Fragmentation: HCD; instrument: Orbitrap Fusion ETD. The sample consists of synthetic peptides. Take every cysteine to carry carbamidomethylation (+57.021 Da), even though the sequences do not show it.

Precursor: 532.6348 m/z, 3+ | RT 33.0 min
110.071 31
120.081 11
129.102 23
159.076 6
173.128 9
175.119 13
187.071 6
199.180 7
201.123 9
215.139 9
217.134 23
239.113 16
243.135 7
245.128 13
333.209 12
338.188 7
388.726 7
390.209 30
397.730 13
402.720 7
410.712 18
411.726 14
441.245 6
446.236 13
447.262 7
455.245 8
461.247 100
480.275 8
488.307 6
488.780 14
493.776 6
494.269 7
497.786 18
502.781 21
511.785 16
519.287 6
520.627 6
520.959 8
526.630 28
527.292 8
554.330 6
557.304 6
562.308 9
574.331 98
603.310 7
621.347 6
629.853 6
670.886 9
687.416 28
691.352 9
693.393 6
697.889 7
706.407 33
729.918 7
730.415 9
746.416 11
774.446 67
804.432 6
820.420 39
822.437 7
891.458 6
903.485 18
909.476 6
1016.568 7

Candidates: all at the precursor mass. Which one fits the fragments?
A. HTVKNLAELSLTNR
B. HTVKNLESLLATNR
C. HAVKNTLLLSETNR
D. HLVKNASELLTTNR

HTVKNLESLLATNR, labeled B.

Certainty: 99%
Assignments:
110.071 imm(H)
173.128 int(TV-CO)
175.119 y1
201.123 int(TV)
215.139 int(LE-CO)
239.113 b2
243.135 int(LE)
390.209 y3
402.720 b7-H2O++
411.726 b7++
446.236 b8-H2O++
455.245 b8++
461.247 y4
502.781 b9-H2O++
511.785 b9++
526.630 parent-H2O+++
557.304 y5-NH3
562.308 b5-H2O
574.331 y5
621.347 y11-NH3++
629.853 y11++
670.886 y12-NH3++
687.416 y6
693.393 b6
729.918 y13++
730.415 y13++ isotope
774.446 y7
804.432 b7-H2O
822.437 b7
891.458 b8-H2O
903.485 y8
909.476 b8
1016.568 y9